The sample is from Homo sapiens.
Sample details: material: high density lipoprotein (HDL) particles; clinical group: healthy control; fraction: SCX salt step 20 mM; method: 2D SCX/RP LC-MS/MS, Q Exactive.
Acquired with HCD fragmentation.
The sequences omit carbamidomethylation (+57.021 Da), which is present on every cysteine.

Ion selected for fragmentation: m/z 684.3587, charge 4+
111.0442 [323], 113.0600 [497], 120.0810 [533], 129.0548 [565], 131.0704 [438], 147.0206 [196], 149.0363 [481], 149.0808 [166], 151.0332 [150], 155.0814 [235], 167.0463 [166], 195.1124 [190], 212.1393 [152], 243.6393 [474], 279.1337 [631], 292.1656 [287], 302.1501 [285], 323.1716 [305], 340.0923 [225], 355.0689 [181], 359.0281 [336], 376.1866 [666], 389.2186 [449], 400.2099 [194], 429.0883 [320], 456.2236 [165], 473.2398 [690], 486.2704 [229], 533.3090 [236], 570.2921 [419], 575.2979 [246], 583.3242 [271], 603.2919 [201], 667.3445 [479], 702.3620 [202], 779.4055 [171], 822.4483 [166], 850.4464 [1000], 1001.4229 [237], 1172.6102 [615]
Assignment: GPYPPGPLAPPQPFGPGFVPPPPPPPY
Chance of being right: 90%
Other possibilities: -
Modifications: none | Theoretical neutral mass: 2733.3995 Da | Bond coverage: 9 of 26 | Observed mass: 2733.406 Da | Order not fixed by the main ion series: G1-P2, Y3-L8, P10-Q12, P13-P21, P26-Y27
Marked peaks: 279.1337 [y2] | 376.1866 [y3] | 473.2398 [y4] | 570.2921 [y5] | 667.3445 [y6] | 155.0814 [b2] | 779.4055 [b8] | 850.4464 [b9] | 1172.6102 [b12] | 822.4483 [a9] | 292.1656 [int(PPP)] | 302.1501 [int(PFG)] | 323.1716 [int(PPQ)] | 389.2186 [int(PPPP)] | 456.2236 [int(PFGPG)] | 486.2704 [int(PPPPP)] | 533.3090 [int(PPGPLA)] | 583.3242 [int(PPPPPP)] | 603.2919 [int(PFGPGF)] | 120.0810 [immonium F]